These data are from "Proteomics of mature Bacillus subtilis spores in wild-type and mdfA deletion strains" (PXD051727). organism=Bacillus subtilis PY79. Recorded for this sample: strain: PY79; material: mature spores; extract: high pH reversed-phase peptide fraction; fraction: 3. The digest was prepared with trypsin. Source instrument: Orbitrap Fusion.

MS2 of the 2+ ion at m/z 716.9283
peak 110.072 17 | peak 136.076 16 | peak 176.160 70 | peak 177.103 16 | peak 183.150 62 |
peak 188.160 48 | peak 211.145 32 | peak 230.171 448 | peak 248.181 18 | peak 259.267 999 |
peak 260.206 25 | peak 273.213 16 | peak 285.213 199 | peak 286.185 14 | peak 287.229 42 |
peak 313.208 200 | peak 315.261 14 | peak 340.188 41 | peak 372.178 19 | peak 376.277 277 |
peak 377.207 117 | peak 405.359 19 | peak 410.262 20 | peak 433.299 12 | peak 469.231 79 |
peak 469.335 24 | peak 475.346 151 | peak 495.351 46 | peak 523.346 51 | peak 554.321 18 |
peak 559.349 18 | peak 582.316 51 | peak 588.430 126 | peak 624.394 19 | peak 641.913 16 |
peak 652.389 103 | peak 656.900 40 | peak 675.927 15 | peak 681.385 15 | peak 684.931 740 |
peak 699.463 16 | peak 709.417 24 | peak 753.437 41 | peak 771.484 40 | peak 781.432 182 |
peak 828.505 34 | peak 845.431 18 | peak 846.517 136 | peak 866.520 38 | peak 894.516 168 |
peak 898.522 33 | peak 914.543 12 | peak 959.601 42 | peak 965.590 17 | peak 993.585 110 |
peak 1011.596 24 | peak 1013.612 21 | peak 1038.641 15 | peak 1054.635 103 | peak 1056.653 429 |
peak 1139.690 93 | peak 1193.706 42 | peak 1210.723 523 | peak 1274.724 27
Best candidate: [TMT6plex]-M[Oxidation]PIEELVK[TMT6plex] (prob. 99%)
Formula: C59[13C]8H115N11[15N]2O18S | Calculated mass: 1431.8413 Da | Error: +0.5 ppm | Matched intensity: 53% | Backbone bonds with an ion: 6 of 7 | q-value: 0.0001 | Source protein: Uncharacterized protein YqjE (yqjE, P54542) | Protein positions: 350-357 | Taxon: Bacillus subtilis | Neutral mass: 1431.842 Da | Residues whose order the peaks leave open: none
Ion assignments: precursor-CH4SO++ 684.93; tag ion 230.17; y7 1056.65; y1 376.28; b5-CH4SO 781.43; b6-CH4SO 894.52; y2 475.35; y5 846.52; y3 588.43; b1 377.21; b7-CH4SO 993.59; b4-CH4SO 652.39; int PIEE 469.23; b3-CH4SO 523.35; int PIEEL 582.32; y6 959.60; int PIE 340.19; y5-H2O 828.51; b2-CH4SO 410.26; int IEE 372.18; b5 845.43; a3 559.35; y4-H2O 699.46; y7-H2O 1038.64; int PIEELV 681.39